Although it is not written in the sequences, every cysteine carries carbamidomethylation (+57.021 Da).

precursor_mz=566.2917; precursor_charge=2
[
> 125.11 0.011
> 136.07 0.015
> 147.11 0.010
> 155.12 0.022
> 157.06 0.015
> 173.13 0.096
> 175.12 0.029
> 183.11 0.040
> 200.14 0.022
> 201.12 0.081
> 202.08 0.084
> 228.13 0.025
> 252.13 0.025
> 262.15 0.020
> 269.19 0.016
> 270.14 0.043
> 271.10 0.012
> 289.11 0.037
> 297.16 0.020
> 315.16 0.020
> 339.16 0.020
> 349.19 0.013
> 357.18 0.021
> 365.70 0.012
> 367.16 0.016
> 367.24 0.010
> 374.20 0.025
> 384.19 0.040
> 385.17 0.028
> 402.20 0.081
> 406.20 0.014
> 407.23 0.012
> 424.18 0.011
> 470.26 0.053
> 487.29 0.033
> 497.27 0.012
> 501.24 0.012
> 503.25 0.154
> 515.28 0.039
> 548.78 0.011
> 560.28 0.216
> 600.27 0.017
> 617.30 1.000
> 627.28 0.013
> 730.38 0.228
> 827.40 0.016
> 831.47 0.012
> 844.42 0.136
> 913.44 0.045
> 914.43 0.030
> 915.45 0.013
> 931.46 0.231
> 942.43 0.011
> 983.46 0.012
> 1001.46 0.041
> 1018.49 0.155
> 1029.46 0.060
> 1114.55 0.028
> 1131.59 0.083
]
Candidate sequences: {"LSSNLGGPGSSR": "high, 99%"}
Modifications: none
Theoretical neutral mass: 1130.5680 Da
Share of listed intensity explained: 86%
Bond coverage: 11 of 11
Ions assigned:
[
> 125.11 0.011 ?
> 136.07 0.015 ?
> 147.11 0.010 ?
> 155.12 0.022 ?
> 157.06 0.015 ?
> 173.13 0.096 a2
> 175.12 0.029 y1
> 183.11 0.040 b2-H2O
> 200.14 0.022 internal-NL-CO
> 201.12 0.081 b2
> 202.08 0.084 internal-SN
> 228.13 0.025 internal-NL
> 252.13 0.025 ?
> 262.15 0.020 y2
> 269.19 0.016 ?
> 270.14 0.043 b3-H2O
> 271.10 0.012 internal-SSN-H2O
> 289.11 0.037 internal-SSN
> 297.16 0.020 internal-SNL-H2O
> 315.16 0.020 internal-SNL
> 339.16 0.020 ?
> 349.19 0.013 y3
> 357.18 0.021 ?
> 365.70 0.012 y8++
> 367.16 0.016 ?
> 367.24 0.010 ?
> 374.20 0.025 a4
> 384.19 0.040 b4-H2O
> 385.17 0.028 b4-NH3
> 402.20 0.081 b4
> 406.20 0.014 y4
> 407.23 0.012 ?
> 424.18 0.011 ?
> 470.26 0.053 ?
> 487.29 0.033 a5
> 497.27 0.012 b5-H2O
> 501.24 0.012 y11-NH3++
> 503.25 0.154 y5
> 515.28 0.039 b5
> 548.78 0.011 ?
> 560.28 0.216 y6
> 600.27 0.017 y7-NH3
> 617.30 1.000 y7
> 627.28 0.013 ?
> 730.38 0.228 y8
> 827.40 0.016 y9-NH3
> 831.47 0.012 ?
> 844.42 0.136 y9
> 913.44 0.045 y10-H2O
> 914.43 0.030 y10-NH3
> 915.45 0.013 ?
> 931.46 0.231 y10
> 942.43 0.011 ?
> 983.46 0.012 ?
> 1001.46 0.041 y11-NH3
> 1018.49 0.155 y11
> 1029.46 0.060 ?
> 1114.55 0.028 ?
> 1131.59 0.083 ?
]

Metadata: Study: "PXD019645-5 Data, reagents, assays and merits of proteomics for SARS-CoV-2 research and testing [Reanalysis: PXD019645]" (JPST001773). The sample was digested using trypsin. The mass spectrometer was Orbitrap Fusion Lumos.